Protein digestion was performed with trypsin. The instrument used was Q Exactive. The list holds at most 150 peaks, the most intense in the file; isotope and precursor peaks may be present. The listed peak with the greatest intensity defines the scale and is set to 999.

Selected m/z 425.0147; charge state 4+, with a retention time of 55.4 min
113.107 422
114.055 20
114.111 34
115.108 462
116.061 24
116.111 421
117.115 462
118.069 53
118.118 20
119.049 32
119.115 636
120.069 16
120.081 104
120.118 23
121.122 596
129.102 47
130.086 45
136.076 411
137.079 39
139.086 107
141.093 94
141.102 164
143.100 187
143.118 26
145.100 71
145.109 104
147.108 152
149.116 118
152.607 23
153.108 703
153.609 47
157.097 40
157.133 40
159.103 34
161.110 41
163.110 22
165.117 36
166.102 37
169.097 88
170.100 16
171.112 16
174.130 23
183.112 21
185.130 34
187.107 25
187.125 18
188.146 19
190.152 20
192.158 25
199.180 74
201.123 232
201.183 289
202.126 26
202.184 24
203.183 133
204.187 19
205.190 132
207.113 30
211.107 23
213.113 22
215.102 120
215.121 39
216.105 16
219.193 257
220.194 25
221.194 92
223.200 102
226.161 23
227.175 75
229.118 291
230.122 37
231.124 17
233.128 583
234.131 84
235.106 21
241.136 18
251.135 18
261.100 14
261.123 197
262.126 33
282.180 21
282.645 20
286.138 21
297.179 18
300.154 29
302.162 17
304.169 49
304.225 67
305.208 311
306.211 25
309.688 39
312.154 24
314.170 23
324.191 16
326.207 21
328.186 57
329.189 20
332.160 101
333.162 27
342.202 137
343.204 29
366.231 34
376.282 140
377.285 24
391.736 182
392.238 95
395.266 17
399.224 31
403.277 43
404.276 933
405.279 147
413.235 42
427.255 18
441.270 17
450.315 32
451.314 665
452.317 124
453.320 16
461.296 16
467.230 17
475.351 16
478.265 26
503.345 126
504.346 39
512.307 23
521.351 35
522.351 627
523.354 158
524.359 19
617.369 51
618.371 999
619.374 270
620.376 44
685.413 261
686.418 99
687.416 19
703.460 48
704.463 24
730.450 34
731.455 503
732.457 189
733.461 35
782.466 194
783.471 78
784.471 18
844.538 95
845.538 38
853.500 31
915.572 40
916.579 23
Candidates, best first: {"[+304.2054]-VVDLLAPYAK[+304.2054]": "99%"}
Mods: an iTRAQ 8-plex tag on the N-terminus and an iTRAQ 8-plex tag on K10
Neutral mass: 1696.030 Da
Order not fixed by the main ion series: none
Peak annotations:
451.314  y1
226.161  y1^2
522.351  y2
685.413  y3
782.466  y4
391.736  y4^2
853.500  y5
427.255  y5^2
404.276  b1
503.345  b2
618.371  b3
731.455  b4
844.538  b5
915.572  b6
376.282  a1
475.351  a2
703.460  a4
141.102  internal AP-CO
169.097  internal AP
187.107  internal VD-CO
199.180  internal LL-CO
201.123  internal DL-CO
207.113  internal YA-CO
215.102  internal VD
227.175  internal LL
229.118  internal DL
233.128  internal PY-CO
235.106  internal YA
261.123  internal PY
282.180  internal LAP
328.186  internal VDL
332.160  internal APY
342.202  internal DLL
413.235  internal DLLA
441.270  internal VDLL
136.076  imm. Y
305.208  cleaved tag
113.107  reporter
114.111  reporter
115.108  reporter
116.111  reporter
117.115  reporter
118.118  reporter
119.115  reporter
120.118  reporter
121.122  reporter
137.079  imm. Y M+1
170.100  internal AP M+1
202.126  internal DL-CO M+1
216.105  internal VD M+1
230.122  internal DL M+1
234.131  internal PY-CO M+1
262.126  internal PY M+1
306.211  cleaved tag M+1
329.189  internal VDL M+1
333.162  internal APY M+1
343.204  internal DLL M+1
377.285  a1 M+1
392.238  y4^2 M+1
405.279  b1 M+1
452.317  y1 M+1
453.320  y1 M+2
504.346  b2 M+1
523.354  y2 M+1
524.359  y2 M+2
619.374  b3 M+1
620.376  b3 M+2
686.418  y3 M+1
687.416  y3 M+2
704.463  a4 M+1
732.457  b4 M+1
733.461  b4 M+2
783.471  y4 M+1
784.471  y4 M+2
845.538  b5 M+1
916.579  b6 M+1